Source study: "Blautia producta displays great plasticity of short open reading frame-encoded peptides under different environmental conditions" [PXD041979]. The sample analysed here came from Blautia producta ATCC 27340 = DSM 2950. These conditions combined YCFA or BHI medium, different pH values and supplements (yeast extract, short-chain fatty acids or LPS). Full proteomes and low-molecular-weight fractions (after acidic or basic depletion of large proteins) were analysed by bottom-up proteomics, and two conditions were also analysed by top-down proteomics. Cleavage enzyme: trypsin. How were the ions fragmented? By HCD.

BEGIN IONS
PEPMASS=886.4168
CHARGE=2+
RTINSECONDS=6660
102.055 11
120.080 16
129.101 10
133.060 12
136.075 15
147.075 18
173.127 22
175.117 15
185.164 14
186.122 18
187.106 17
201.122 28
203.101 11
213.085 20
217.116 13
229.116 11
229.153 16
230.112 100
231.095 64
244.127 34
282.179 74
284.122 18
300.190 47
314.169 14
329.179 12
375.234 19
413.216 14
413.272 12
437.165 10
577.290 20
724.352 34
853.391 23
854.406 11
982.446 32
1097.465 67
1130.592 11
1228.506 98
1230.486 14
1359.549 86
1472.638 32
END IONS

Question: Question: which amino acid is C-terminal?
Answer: Arginine (R)

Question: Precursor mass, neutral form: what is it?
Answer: 1770.819 Da; that is (m/z − 1.00728) times 2.

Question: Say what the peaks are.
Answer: 175.117 = y1, 375.234 = y3, 577.290 = y5, 724.352 = y6, 853.391 = y7, 982.446 = y8, 1097.465 = y9, 1228.506 = y10, 1359.549 = y11, 1472.638 = y12, 201.122 = b2, 300.190 = b3, 413.272 = b4, 282.179 = b3-H2O, 173.127 = a2, 187.106 = internal SV, 437.165 = internal FSDS, 102.055 = imm. E, 120.080 = imm. F

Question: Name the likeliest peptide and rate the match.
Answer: LSVLMMDEEFSDSLR (firm)

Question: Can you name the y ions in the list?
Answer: y1, y3, y5, y6, y7, y8, y9, y10, y11 and y12.